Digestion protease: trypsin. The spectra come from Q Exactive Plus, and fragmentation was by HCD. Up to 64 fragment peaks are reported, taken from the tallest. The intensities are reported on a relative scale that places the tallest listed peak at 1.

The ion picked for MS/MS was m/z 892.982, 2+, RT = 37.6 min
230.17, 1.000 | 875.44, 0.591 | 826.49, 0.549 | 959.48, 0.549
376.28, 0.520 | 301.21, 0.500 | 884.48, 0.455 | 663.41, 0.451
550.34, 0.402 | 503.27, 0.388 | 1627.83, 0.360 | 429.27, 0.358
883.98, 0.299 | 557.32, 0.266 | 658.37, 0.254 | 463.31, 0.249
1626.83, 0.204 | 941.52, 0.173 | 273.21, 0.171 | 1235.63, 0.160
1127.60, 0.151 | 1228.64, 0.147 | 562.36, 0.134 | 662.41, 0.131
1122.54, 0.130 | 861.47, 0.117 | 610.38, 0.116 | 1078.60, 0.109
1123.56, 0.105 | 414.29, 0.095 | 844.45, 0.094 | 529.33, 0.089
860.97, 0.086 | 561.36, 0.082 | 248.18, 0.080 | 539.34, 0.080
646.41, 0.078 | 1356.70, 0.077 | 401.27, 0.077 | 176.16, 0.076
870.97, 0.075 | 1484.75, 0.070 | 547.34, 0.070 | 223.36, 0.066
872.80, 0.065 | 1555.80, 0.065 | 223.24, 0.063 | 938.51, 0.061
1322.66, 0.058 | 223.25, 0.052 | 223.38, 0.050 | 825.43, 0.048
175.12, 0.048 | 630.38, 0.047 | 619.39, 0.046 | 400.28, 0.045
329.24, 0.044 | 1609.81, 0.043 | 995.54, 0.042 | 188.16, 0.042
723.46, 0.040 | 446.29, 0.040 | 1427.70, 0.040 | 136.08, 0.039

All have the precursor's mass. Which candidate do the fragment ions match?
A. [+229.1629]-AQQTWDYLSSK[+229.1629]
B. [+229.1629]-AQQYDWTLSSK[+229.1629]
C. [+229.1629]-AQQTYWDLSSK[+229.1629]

Choice A ([+229.1629]-AQQTWDYLSSK[+229.1629]).

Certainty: very strong, 99%
Explained peaks:
376.28 → y1
463.31 → y2
550.34 → y3
826.49 → y5
941.52 → y6
1127.60 → y7
1228.64 → y8
1356.70 → y9
1484.75 → y10
301.21 → b1
429.27 → b2
557.32 → b3
658.37 → b4
844.45 → b5
959.48 → b6
1122.54 → b7
1235.63 → b8
1322.66 → b9
273.21 → a1
401.27 → a2
529.33 → a3
630.38 → a4
883.98 → precursor-H2O^2
884.48 → precursor-NH3^2
136.08 → Y immonium
230.17 → whole tag